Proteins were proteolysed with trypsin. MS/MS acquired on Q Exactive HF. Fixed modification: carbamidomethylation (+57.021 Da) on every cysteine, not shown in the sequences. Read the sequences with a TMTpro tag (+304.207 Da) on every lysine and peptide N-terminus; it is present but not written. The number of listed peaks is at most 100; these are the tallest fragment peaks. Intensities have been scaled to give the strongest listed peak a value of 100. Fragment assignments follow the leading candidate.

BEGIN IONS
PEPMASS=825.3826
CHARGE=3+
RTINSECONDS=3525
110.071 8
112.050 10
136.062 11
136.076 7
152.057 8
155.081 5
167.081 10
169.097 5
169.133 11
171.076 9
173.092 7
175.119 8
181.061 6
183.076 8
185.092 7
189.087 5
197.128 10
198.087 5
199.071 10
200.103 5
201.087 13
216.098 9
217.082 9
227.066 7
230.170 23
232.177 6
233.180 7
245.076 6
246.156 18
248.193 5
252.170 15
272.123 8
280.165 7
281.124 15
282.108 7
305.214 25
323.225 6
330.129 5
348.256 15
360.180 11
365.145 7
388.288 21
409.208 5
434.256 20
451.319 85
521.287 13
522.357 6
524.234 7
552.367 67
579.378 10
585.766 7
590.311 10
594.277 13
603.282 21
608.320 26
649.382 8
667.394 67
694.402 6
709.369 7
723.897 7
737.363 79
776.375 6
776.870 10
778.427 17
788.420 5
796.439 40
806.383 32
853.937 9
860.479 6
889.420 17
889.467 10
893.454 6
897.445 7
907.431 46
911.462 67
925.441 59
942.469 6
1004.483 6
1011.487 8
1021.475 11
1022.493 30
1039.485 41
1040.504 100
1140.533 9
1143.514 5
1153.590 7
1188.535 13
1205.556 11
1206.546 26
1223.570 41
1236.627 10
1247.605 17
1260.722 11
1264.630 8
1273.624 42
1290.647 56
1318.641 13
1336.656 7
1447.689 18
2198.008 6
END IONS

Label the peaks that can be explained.
y1	451.319
y2	552.367
y3	667.394
y4	796.439
y5	911.462
y6	1040.504
y7	1153.590
b1	434.256
b2	521.287
b3	608.320
b4	737.363
b6	925.441
b7	1039.485
b8	1140.533
y3-H2O	649.382
y4-H2O	778.427
y5-H2O	893.454
y6-H2O	1022.493
y8-H3PO4	1236.627
b3-H2O	590.311
b5-H2O	806.383
b6-H2O	907.431
b7-H2O	1021.475
b9-H3PO4	1223.570
b10-H3PO4	1336.656
a4	709.369
a6	897.445
a7	1011.487
int ST-H2O	171.076
int ST	189.087
int TN-H2O	198.087
int SE-H2O	199.071
int TN	216.098
int SE	217.082
int ED-H2O	227.066
int ED	245.076
cleaved tag	305.214

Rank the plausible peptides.
ESSESTNTT[Phospho]IEDEDTK (95%)

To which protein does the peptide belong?
Calcium/calmodulin-dependent protein kinase type II subunit alpha (Camk2a, P11275), residues 329 to 344.

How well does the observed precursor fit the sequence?
The deviation from the calculated m/z of 825.3820 is +0.7 ppm.

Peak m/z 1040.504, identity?
The peak at m/z 1040.504 is assigned to y6, which represents the last 6 residues (EDEDTK), charge 1+.